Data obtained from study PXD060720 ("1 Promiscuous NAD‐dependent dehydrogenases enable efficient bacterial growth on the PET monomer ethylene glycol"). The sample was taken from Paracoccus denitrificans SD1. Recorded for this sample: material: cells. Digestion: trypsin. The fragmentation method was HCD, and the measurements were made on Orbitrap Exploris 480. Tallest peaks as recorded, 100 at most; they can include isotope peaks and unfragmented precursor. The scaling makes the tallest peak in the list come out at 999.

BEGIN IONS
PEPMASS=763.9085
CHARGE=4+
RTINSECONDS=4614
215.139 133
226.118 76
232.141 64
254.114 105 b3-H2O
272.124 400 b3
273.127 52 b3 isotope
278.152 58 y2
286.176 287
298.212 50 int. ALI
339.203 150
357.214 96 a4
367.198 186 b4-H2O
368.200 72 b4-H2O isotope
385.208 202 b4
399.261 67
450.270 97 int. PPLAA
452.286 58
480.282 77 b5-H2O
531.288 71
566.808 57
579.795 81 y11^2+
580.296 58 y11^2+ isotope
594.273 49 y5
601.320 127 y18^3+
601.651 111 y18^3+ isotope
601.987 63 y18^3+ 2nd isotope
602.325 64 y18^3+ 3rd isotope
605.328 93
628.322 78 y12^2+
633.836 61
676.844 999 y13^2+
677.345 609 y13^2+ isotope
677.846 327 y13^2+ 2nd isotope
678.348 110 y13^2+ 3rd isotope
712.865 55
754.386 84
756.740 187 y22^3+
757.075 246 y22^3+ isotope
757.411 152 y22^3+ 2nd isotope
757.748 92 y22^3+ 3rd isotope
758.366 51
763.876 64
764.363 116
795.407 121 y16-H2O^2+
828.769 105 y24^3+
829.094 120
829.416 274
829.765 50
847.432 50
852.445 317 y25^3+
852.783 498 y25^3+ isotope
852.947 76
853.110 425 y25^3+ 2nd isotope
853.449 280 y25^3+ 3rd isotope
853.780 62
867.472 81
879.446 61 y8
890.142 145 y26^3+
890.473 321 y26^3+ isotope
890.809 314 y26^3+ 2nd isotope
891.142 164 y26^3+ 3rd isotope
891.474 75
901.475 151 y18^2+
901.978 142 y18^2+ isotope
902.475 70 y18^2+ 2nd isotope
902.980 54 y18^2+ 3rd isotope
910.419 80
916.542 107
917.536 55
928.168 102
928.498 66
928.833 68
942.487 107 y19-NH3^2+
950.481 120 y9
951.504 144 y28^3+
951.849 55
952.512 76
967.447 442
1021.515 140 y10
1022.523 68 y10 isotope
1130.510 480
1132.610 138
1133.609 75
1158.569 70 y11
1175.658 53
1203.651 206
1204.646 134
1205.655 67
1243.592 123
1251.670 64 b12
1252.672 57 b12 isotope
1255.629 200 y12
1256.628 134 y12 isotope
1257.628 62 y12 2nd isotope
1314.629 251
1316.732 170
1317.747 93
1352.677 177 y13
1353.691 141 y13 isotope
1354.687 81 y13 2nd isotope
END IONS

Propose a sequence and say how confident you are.
EAALIATDPNRVPPLAAPPHAATALMGQMK
Estimated confidence: secure, 99%
Probable second peptide in the scan: TIALYGDYTLADGR [z=2] - 215.139 (b2); 232.141 (y2); 286.176 (b3); 399.261 (b4); 531.288 (y5); 967.447 (y9); 1130.510 (y10); 1243.592 (y11); 1314.629 (y12)